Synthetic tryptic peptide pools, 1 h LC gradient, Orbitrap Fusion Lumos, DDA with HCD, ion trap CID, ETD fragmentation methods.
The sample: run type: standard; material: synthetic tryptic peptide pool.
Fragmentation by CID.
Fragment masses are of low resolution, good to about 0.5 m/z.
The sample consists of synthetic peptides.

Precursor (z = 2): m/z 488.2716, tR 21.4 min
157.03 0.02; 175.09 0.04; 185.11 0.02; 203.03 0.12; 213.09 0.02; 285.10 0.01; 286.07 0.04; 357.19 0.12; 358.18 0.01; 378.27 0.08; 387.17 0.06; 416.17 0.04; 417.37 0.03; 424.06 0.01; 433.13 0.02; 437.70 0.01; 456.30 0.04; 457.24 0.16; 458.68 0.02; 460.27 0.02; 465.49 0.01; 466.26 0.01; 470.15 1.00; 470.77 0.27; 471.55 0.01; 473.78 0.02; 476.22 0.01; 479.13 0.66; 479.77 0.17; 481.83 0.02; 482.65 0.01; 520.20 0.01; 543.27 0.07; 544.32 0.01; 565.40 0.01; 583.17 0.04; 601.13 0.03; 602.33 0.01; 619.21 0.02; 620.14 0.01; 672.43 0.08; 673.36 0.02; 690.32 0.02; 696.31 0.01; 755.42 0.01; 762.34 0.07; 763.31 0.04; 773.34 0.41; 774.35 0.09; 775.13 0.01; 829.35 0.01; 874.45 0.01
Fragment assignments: prec-H2O 2+ (479.13) | y7 (773.34) | y3 (357.19) | b2 (203.03) | y7 isotope (774.35) | y7-H2O 2+ (378.27) | y6 (672.43) | y5 (543.27) | y7 2+ (387.17) | y4 (456.30) | a2 (175.09) | b3-H2O (286.07) | b6-H2O (601.13) | y6 isotope (673.36) | b2-H2O (185.11) | b6 (619.21) | y5 isotope (544.32) | y3 isotope (358.18) | b6 isotope (620.14)
Possible identities: {"TTTESVPLK": "99%"}
Chemical formula: C42H74N10O16; Calculated monoisotopic mass: 974.5284 Da; Precursor error: +0.2 ppm; Intensity explained: 47%; Cleavages seen: 5 of 8; Precursor neutral mass: 974.529 Da; Stretches of unproven order: P7-K9